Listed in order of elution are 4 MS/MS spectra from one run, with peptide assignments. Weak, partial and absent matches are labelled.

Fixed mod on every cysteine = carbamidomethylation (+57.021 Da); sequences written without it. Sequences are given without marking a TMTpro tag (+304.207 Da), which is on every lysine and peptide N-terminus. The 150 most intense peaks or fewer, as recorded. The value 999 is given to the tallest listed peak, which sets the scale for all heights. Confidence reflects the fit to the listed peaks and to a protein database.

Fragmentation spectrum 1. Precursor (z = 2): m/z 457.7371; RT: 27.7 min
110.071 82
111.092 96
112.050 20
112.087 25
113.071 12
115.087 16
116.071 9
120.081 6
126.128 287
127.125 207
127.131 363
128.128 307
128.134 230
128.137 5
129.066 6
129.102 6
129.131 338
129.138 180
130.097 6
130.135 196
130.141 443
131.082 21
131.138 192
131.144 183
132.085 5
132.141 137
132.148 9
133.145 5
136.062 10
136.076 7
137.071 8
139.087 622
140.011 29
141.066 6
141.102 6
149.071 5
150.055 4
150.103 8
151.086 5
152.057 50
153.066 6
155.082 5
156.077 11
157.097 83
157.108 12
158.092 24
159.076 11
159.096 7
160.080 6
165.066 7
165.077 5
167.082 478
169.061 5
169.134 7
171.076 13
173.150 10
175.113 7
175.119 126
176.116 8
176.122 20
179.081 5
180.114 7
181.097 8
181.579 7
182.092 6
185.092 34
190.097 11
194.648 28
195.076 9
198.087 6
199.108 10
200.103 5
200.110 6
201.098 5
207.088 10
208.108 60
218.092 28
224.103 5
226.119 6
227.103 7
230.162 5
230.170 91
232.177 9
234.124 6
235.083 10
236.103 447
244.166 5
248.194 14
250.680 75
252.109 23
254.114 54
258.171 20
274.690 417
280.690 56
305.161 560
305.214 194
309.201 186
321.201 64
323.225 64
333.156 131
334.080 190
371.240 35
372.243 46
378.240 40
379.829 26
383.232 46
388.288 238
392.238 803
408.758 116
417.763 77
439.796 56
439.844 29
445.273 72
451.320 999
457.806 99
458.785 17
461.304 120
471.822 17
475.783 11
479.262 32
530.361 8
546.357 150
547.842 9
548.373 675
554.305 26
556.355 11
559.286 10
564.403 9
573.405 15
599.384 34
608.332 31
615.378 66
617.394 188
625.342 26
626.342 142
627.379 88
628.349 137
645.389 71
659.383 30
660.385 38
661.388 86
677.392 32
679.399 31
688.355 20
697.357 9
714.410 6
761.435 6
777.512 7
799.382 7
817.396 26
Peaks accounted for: no ion series assigned
Ranked matches: no confident match

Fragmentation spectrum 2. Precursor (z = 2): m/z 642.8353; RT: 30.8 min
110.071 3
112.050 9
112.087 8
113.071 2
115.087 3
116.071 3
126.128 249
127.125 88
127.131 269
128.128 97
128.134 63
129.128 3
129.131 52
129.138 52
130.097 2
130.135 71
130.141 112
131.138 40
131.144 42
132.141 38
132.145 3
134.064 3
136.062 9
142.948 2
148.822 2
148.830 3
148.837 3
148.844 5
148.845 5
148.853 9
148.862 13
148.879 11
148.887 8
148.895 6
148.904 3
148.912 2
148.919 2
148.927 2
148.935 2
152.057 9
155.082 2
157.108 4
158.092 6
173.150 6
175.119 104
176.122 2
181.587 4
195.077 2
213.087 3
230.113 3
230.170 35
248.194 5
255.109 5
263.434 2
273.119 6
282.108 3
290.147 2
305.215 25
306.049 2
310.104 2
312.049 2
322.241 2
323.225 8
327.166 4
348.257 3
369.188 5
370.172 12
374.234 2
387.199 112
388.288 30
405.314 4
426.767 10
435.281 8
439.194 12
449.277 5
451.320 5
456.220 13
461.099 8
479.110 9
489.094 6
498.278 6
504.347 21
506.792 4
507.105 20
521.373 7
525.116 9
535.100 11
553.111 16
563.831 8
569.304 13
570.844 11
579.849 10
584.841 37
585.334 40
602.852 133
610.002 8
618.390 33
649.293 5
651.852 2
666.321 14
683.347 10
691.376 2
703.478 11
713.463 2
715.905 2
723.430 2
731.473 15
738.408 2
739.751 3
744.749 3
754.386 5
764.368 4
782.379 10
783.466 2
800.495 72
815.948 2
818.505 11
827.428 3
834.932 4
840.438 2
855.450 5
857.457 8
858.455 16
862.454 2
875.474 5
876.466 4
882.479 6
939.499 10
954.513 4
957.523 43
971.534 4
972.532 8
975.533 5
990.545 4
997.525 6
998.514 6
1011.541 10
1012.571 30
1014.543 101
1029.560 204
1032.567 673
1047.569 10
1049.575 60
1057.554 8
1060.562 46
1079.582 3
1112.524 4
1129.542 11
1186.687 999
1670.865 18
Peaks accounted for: no ion series assigned
Ranked matches: no confident match

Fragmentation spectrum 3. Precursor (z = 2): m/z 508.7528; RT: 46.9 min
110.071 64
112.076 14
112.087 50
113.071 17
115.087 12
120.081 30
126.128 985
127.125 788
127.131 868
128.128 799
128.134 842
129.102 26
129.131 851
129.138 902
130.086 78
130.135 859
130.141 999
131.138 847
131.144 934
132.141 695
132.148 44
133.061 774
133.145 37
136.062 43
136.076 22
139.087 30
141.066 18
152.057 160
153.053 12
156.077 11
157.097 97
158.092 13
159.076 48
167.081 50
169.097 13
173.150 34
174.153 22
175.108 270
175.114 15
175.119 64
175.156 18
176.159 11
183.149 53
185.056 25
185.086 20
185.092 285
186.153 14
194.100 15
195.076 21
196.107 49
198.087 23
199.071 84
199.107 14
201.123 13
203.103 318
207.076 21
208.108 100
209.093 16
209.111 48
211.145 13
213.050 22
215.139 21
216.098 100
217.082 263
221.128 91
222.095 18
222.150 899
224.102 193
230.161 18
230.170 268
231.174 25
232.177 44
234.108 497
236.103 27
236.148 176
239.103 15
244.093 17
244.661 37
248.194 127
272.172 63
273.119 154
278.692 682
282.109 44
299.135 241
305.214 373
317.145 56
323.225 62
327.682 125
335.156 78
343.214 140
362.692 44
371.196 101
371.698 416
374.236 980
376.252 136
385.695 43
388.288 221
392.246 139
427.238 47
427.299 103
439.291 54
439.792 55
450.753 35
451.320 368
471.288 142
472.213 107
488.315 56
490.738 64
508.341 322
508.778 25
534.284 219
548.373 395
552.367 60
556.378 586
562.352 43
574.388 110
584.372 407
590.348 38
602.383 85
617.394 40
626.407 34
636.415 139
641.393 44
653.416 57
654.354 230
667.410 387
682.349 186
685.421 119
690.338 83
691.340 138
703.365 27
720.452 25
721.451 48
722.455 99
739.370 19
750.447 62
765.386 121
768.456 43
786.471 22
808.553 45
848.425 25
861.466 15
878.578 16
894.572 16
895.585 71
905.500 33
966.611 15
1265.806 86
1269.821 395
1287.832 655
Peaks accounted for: no ion series assigned
Ranked matches: no reliable match

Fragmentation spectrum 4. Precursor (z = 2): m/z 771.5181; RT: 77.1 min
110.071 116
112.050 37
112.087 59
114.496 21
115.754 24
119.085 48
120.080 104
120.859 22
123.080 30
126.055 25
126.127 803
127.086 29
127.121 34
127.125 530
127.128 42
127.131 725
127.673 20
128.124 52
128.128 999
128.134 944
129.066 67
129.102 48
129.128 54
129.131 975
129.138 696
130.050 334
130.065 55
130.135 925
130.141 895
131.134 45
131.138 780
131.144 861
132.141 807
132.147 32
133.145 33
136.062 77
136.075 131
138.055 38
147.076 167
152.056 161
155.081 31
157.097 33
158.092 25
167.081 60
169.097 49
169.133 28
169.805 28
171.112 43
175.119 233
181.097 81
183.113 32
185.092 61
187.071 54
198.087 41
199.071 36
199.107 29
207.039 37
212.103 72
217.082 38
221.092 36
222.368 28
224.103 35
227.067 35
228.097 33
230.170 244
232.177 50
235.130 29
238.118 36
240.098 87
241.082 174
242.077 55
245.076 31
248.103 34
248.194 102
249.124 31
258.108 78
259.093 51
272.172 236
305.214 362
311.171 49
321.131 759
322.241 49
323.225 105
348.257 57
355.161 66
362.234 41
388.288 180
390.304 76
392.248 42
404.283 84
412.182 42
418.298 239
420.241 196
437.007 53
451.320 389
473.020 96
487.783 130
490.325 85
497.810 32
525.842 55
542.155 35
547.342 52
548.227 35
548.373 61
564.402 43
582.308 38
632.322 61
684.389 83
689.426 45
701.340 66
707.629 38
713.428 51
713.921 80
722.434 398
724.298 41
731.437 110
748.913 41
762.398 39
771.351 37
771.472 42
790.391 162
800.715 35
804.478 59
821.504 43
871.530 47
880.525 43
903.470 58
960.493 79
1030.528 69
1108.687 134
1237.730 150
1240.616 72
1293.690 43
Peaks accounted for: no ion series assigned
Ranked matches: unknown

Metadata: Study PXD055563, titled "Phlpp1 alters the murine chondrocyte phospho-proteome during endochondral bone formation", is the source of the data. The analysed material came from Mus musculus. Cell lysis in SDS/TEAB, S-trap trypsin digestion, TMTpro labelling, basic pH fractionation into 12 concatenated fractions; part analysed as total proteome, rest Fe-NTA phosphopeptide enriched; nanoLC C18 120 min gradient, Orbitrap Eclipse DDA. Conditions of this sample: material: chondrocytes; extract: phosphopeptide enriched (Fe-NTA); fraction: 10. Protease: trypsin.